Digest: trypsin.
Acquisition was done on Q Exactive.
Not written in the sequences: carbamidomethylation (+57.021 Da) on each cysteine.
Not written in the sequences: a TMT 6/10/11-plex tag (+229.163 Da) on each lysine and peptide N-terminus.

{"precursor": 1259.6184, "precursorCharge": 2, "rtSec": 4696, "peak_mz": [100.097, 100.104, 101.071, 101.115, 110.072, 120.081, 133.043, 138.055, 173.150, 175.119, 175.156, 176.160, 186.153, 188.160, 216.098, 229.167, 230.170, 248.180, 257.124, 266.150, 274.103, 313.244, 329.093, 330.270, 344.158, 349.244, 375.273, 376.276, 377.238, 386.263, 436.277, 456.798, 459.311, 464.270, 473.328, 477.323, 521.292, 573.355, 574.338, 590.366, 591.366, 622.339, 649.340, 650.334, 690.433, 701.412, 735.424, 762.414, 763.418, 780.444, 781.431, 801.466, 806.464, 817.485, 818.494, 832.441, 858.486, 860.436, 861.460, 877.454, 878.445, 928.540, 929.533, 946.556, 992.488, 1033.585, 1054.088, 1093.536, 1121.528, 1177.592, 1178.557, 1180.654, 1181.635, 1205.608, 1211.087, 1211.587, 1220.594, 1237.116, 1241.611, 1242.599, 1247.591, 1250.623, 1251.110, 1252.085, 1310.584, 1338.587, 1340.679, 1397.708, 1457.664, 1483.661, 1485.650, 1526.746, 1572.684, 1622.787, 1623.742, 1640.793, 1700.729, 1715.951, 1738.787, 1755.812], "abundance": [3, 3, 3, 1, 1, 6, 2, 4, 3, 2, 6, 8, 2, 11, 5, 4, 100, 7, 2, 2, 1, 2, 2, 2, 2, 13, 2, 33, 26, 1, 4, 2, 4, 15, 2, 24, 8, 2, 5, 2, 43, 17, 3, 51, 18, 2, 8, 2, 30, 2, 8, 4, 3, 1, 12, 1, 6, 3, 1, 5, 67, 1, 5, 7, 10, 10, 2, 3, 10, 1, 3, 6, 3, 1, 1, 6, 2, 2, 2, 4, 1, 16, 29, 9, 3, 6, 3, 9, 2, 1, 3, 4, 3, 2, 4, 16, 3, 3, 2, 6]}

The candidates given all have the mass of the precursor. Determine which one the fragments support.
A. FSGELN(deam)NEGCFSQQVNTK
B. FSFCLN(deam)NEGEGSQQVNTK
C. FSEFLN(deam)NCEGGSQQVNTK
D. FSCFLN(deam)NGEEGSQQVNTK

Pick A, FSGELN(deam)NEGCFSQQVNTK.

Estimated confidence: secure
Ions assigned:
101.071: Q immonium
120.081: F immonium
133.043: C(cam) immonium
216.098: int(SQ)
230.170: cleaved tag
257.124: int(QQ)
274.103: int(SGE)
344.158: int(SQQ)
349.244: a1
376.276: y1
377.238: b1
436.277: a2
459.311: y2-H2O
464.270: b2
477.323: y2
521.292: b3
573.355: y3-H2O
574.338: y3-NH3
591.366: y3
622.339: a4
650.334: b4
690.433: y4
735.424: a5
763.418: b5
801.466: y5-NH3
818.494: y5
860.436: b6-H2O
878.445: b6
928.540: y6-H2O
929.533: y6-NH3
946.556: y6
992.488: b7
1033.585: y7
1093.536: a8
1121.528: b8
1178.557: b9
1180.654: y8
1250.623: precursor-H2O++
1251.110: precursor-NH3++
1310.584: a10
1338.587: b10
1340.679: y9
1397.708: y10
1457.664: a11
1485.650: b11
1526.746: y11
1572.684: b12
1622.787: y12-H2O
1640.793: y12
1700.729: b13
1738.787: y13-NH3
1755.812: y13